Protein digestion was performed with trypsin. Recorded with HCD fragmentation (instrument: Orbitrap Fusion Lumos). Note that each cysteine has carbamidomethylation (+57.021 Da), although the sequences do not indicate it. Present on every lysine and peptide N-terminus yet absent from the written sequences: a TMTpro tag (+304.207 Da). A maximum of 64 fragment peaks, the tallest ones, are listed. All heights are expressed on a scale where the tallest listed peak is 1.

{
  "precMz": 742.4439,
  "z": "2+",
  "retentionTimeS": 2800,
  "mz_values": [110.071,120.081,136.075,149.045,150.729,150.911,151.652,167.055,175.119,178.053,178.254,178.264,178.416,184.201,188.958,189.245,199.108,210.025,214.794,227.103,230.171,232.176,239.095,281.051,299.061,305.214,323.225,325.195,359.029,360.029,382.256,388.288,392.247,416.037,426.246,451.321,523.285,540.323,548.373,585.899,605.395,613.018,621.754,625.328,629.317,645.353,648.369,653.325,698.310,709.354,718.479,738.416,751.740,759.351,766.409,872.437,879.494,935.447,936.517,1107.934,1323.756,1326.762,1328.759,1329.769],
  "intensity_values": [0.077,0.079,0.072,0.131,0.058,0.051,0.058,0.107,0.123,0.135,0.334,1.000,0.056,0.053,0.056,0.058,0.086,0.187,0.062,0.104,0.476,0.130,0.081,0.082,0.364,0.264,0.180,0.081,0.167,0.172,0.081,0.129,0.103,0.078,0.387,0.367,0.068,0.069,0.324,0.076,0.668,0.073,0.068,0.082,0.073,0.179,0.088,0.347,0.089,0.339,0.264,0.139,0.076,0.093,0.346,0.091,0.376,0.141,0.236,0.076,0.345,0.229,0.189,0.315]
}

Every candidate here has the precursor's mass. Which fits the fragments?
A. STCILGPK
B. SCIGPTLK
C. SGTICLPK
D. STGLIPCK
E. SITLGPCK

The peptide is STCILGPK (A). b and y ions matched in the spectrum: 9 for A, 2 for B, 4 for C, 2 for D and 2 for E.

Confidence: very strong
Fragment ions:
* 451.321 = y1+ +K
* 548.373 = y2+ +P
* 605.395 = y3+ +G
* 718.479 = y4+ +L
* 392.247 = b1+ +S
* 653.325 = b3+ +TC
* 766.409 = b4+ +I
* 879.494 = b5+ +L
* 936.517 = b6+ +G
* 625.328 = a3+
* 738.416 = a4+
* 305.214 = intact tag